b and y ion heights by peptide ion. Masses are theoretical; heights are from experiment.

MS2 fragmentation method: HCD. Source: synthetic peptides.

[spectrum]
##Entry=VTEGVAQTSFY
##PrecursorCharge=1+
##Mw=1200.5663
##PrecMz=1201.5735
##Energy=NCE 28
MZ & Relative % & ion \\
182.081 & 3 & y1+ \\
201.123 & 13 & b2+ \\
329.150 & 27 & y2+ \\
330.166 & 7 & b3+ \\
387.187 & 100 & b4+ \\
416.182 & 13 & y3+ \\
486.256 & 86 & b5+ \\
517.229 & 64 & y4+ \\
557.293 & 69 & b6+ \\
645.288 & 47 & y5+ \\
685.352 & 73 & b7+ \\
716.325 & 26 & y6+ \\
786.399 & 47 & b8+ \\
815.393 & 3 & y7+ \\
872.415 & 8 & y8+ \\
873.431 & 15 & b9+ \\
1001.457 & 8 & y9+ \\
1020.500 & 10 & b10+ \\
1102.505 & 2 & y10+ \\

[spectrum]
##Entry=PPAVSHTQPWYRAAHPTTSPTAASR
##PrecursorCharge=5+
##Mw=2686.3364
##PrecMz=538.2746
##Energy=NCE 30
MZ & Relative % & ion \\
175.119 & 10 & y1+ \\
195.113 & 4 & b2+ \\
202.616 & 2 & y4++ \\
253.140 & 1 & y5++ \\
262.151 & 11 & y2+ \\
266.150 & 2 & b3+ \\
295.158 & 12 & b6++ \\
301.666 & 95 & y6++ \\
333.188 & 33 & y3+ \\
345.182 & 11 & y7++ \\
345.682 & 13 & b7++ \\
365.218 & 5 & b4+ \\
404.225 & 76 & y4+ \\
409.711 & 18 & b8++ \\
446.230 & 1 & y9++ \\
452.250 & 6 & b5+ \\
458.238 & 1 & b9++ \\
474.242 & 2 & b12+++ \\
475.252 & 16 & y14+++ \\
494.757 & 30 & y10++ \\
497.921 & 1 & b13+++ \\
505.273 & 65 & y5+ \\
521.600 & 7 & b14+++ \\
551.277 & 1 & b10++ \\
563.286 & 3 & y11++ \\
567.287 & 51 & b15+++ \\
589.309 & 8 & b6+ \\
591.632 & 2 & y16+++ \\
602.326 & 100 & y6+ \\
623.983 & 8 & y17+++ \\
632.809 & 2 & b11++ \\
633.320 & 10 & b17+++ \\
634.323 & 4 & y13++ \\
667.003 & 5 & b18+++ \\
689.358 & 28 & y7+ \\
690.357 & 32 & b7+ \\
696.013 & 9 & b19+++ \\
700.352 & 4 & y19+++ \\
746.378 & 6 & b13++ \\
775.049 & 4 & y21+++ \\
781.897 & 23 & b14++ \\
790.405 & 36 & y8+ \\
808.072 & 3 & y22+++ \\
818.416 & 3 & b8+ \\
850.426 & 23 & b15++ \\
891.453 & 7 & y9+ \\
935.471 & 3 & y17++ \\
988.506 & 2 & y10+ \\

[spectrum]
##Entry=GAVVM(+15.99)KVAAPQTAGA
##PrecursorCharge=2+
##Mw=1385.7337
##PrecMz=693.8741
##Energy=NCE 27
MZ & Relative % & ion \\
129.066 & 5 & b2+ \\
147.076 & 5 & y2+ \\
218.114 & 10 & y3+ \\
228.134 & 19 & b3+ \\
319.161 & 14 & y4+ \\
327.203 & 7 & b4+ \\
447.220 & 3 & y5+ \\
470.768 & 4 & b10++ \\
474.238 & 11 & b5+ \\
534.797 & 8 & b11++ \\
544.273 & 100 & y6+ \\
580.311 & 6 & y12++ \\
585.321 & 24 & b12++ \\
602.333 & 6 & b6+ \\
615.310 & 48 & y7+ \\
620.840 & 9 & b13++ \\
649.350 & 9 & b14++ \\
686.347 & 11 & y8+ \\
701.401 & 26 & b7+ \\
772.439 & 60 & b8+ \\
785.415 & 2 & y9+ \\
843.476 & 95 & b9+ \\
913.510 & 7 & y10+ \\
940.528 & 3 & b10+ \\
1060.546 & 11 & y11+ \\
1068.587 & 13 & b11+ \\
1159.614 & 6 & y12+ \\
1169.635 & 6 & b12+ \\

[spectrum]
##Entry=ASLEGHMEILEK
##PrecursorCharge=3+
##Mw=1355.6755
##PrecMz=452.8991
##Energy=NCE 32
MZ & Relative % & ion \\
147.113 & 100 & y1+ \\
159.076 & 35 & b2+ \\
276.155 & 29 & y2+ \\
389.239 & 19 & y3+ \\
450.236 & 14 & y7++ \\
478.747 & 33 & y8++ \\
543.268 & 33 & y9++ \\
599.810 & 25 & y10++ \\
631.366 & 10 & y5+ \\
643.326 & 8 & y11++ \\
762.407 & 33 & y6+ \\
956.487 & 9 & y8+ \\
1085.530 & 7 & y9+ \\

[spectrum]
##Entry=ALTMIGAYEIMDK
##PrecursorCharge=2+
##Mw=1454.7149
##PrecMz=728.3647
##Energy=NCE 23
MZ & Relative % & ion \\
147.113 & 21 & y1+ \\
185.128 & 6 & b2+ \\
286.176 & 12 & b3+ \\
417.217 & 17 & b4+ \\
530.301 & 12 & b5+ \\
658.359 & 100 & b7+ \\
869.407 & 6 & y7+ \\
926.429 & 36 & y8+ \\
1039.513 & 16 & y9+ \\

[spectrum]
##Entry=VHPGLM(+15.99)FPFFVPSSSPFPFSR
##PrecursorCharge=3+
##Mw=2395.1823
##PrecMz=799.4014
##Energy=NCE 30
MZ & Relative % & ion \\
175.119 & 2 & y1+ \\
237.135 & 6 & b2+ \\
253.640 & 1 & y4++ \\
262.151 & 2 & y2+ \\
326.168 & 1 & b6++ \\
327.174 & 1 & y5++ \\
375.700 & 4 & y6++ \\
391.209 & 1 & b4+ \\
399.702 & 4 & b7++ \\
409.219 & 1 & y3+ \\
419.216 & 1 & y7++ \\
448.228 & 10 & b8++ \\
504.293 & 2 & b5+ \\
506.272 & 11 & y4+ \\
521.763 & 9 & b9++ \\
554.775 & 34 & y10++ \\
595.297 & 8 & b10++ \\
604.309 & 2 & y11++ \\
644.831 & 2 & b11++ \\
651.328 & 6 & b6+ \\
653.341 & 4 & y5+ \\
693.357 & 1 & b12++ \\
750.393 & 37 & y6+ \\
798.397 & 19 & b7+ \\
837.425 & 11 & y7+ \\
895.449 & 1 & b8+ \\
924.457 & 17 & y8+ \\
994.492 & 1 & b18++ \\
1011.489 & 17 & y9+ \\
1042.518 & 20 & b9+ \\
1108.542 & 100 & y10+ \\
1111.543 & 1 & b20++ \\
1189.586 & 20 & b10+ \\
1207.611 & 4 & y11+ \\
1288.655 & 14 & b11+ \\
1354.679 & 2 & y12+ \\
1598.800 & 1 & y14+ \\

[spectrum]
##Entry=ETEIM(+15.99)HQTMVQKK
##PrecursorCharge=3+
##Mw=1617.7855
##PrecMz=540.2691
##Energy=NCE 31
MZ & Relative % & ion \\
147.113 & 59 & y1+ \\
231.098 & 14 & b2+ \\
275.208 & 19 & y2+ \\
403.266 & 12 & y3+ \\
500.274 & 36 & y8++ \\
502.335 & 35 & y4+ \\
573.792 & 100 & y9++ \\
630.334 & 51 & y10++ \\
633.375 & 27 & y5+ \\
694.855 & 51 & y11++ \\
745.379 & 18 & y12++ \\
862.482 & 12 & y7+ \\
999.540 & 13 & y8+ \\

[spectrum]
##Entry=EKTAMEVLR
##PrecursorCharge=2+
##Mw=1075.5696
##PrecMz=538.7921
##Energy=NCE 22
MZ & Relative % & ion \\
175.119 & 8 & y1+ \\
258.145 & 16 & b2+ \\
288.203 & 6 & y2+ \\
359.193 & 11 & b3+ \\
387.271 & 8 & y3+ \\
410.223 & 1 & y7++ \\
430.230 & 4 & b4+ \\
474.271 & 23 & y8++ \\
516.314 & 19 & y4+ \\
561.270 & 2 & b5+ \\
647.354 & 24 & y5+ \\
690.313 & 1 & b6+ \\
718.392 & 30 & y6+ \\
789.381 & 1 & b7+ \\
819.439 & 100 & y7+ \\
902.465 & 2 & b8+ \\